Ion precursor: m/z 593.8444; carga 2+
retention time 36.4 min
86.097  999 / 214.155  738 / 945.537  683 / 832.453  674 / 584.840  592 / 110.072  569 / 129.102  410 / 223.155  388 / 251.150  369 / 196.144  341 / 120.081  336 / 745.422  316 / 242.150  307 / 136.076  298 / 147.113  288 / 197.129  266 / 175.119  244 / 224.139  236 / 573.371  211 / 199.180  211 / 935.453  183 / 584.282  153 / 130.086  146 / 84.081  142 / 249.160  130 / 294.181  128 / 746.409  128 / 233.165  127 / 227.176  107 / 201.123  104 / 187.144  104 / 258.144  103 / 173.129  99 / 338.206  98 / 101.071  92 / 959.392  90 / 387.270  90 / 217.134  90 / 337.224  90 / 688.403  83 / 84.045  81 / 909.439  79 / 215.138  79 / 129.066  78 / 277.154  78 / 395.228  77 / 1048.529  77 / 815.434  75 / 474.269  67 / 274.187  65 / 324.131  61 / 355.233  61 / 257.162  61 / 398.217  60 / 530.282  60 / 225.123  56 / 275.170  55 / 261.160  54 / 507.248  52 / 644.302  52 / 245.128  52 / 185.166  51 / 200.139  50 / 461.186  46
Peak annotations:
84.05: Imm-Q-NH3
86.10: Imm-L/I
101.07: a1
173.13: internal LS-CO
175.12: y1
199.18: internal IL-CO
201.12: internal LS
214.16: a2
224.14: b2-H2O
225.12: b2-NH3
227.18: internal IL
242.15: b2
257.16: y2-NH3
258.14: internal LSG
274.19: y2
337.22: b3-H2O
338.21: b3-NH3
355.23: b3
387.27: y3
573.37: y5
584.84: precursor-H2O^2
688.40: y6
745.42: y7
832.45: y8
945.54: y9
ID: QILSGDSVIVR
Confidence in the match: 99%
Mods: none
Calculated mass: 1185.6717 Da
Precursor mass error: +2.1 ppm
Explained intensity: 52%
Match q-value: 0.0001
Protein's organism: Psylliodes chrysocephalus

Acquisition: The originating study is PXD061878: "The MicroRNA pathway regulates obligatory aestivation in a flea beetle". Origin (species): Psylliodes chrysocephalus. The sample: material: whole body, adult females (pool of 4). Protein digestion was performed with trypsin. For these measurements the instrument was Q Exactive and fragmentation was done by HCD.